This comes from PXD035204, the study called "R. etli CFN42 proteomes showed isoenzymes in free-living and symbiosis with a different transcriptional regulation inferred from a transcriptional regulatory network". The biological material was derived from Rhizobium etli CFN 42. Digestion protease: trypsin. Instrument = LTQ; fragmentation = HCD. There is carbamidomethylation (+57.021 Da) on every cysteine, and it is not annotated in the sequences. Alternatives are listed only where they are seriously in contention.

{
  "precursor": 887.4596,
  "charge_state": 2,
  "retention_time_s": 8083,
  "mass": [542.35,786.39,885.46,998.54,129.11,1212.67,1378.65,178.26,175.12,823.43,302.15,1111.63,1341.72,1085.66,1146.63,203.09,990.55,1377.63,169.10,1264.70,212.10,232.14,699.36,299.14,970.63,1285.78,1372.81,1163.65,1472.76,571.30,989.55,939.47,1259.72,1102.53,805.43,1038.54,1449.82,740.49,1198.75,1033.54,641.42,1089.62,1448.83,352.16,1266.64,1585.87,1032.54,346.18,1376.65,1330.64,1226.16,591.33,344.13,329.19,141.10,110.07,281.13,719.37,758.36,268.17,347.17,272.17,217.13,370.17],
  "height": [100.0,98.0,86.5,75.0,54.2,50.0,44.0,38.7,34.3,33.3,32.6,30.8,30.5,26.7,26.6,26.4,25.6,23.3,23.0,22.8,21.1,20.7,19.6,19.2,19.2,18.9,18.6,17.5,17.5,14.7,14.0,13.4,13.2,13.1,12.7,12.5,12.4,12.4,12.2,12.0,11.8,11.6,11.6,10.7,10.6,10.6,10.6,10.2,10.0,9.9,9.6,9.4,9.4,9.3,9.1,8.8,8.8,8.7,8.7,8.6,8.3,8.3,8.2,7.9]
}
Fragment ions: y1 +R = 175.12, y2 +P = 272.17, y3 +G = 329.19, y5 +NQ = 571.30, y6 +Q = 699.36, y7 +S = 786.39, y8 +V = 885.46, y9 +L = 998.54, y10 +L = 1111.63, y11 +T = 1212.67, y12 +E = 1341.72, y13 +M = 1472.76, b2 +MA = 203.09, b3 +V = 302.15, b7-18 = 758.36
Sequence: MAVMETLLVSQNQGPR [0.99]
Chemical formula: C74H128N22O24S2 | Theoretical neutral mass: 1772.8913 Da | Error: +7.5 ppm | Explained intensity: 38% | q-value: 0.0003 | Protein's organism: Rhizobium etli